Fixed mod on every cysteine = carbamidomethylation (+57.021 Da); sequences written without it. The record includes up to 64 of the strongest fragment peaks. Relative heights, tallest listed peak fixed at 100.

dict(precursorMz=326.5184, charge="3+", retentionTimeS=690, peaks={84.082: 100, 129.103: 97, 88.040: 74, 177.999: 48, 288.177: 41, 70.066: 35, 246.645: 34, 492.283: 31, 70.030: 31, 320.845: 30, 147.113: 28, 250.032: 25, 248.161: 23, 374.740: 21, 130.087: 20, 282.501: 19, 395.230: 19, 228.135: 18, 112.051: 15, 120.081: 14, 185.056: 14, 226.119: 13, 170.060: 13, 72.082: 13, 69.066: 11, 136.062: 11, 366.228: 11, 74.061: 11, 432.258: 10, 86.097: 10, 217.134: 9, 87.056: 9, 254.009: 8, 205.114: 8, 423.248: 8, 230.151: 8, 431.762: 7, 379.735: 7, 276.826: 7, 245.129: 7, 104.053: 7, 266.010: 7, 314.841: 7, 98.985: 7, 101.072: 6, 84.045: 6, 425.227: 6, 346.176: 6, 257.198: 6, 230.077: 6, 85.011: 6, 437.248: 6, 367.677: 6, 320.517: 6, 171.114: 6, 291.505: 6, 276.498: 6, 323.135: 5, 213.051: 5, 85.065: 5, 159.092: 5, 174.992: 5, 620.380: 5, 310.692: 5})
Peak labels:
mz,ion
147.113,y1 +K
74.061,y1^2
248.161,y2 +T
395.230,y3 +F
492.283,y4 +P
246.645,y4^2
620.380,y5 +K
310.692,y5^2
374.740,y6^2 +K
431.762,y7^2 +N
288.177,y7^3
230.077,b2 +DN
129.103,y1-H2O
130.087,y1-NH3
230.151,y2-H2O
366.228,y6-NH3^2
423.248,y7-NH3^2
213.051,b2-NH3
88.040,a1
320.517,prec-H2O^3
320.845,prec-NH3^3
346.176,int PFT
70.066,imm P
84.082,imm K-NH3
87.056,imm N
120.081,imm F
Shortlist: {"DNKKPFTK": 0.99}
Mods: none
Chemical formula: C44H72N12O13
Calculated mass: 976.5342 Da
Cleavages seen: 7 of 7
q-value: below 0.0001
Organism: Mus musculus
Order taken from the database: none

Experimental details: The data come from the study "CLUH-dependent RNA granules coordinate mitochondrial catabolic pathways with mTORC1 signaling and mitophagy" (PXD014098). Biological source: Mus musculus. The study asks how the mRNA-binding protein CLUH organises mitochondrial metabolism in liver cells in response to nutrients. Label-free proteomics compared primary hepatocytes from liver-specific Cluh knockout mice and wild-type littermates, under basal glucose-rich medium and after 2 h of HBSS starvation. The sample: material: primary hepatocytes; genotype: liver-specific Cluh knockout. The proteins had been digested by trypsin. MS2 spectra: HCD, acquired on Q Exactive.